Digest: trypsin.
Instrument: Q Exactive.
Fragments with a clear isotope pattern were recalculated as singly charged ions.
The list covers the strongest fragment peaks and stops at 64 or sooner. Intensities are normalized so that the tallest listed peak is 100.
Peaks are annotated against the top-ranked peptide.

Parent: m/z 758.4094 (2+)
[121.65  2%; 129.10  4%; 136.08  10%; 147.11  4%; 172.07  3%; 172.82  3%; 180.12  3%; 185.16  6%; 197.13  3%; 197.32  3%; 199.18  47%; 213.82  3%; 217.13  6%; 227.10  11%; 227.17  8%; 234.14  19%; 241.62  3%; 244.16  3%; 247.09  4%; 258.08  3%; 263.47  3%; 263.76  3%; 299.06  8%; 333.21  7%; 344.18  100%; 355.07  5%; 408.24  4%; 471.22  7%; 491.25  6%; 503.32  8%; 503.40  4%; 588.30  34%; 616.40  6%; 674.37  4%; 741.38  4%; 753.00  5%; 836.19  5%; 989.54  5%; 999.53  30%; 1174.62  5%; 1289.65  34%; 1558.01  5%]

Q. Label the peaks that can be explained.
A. 129.10: y1-H2O; 147.11: y1; 199.18: a2; 227.17: b2; 234.14: y2; 333.21: y3; 503.32: y5; 616.40: y6; 989.54: y9; 1174.62: y11; 1289.65: y12

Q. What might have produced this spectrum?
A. LIDGQQNMLGLVSK
Est. probability: 90%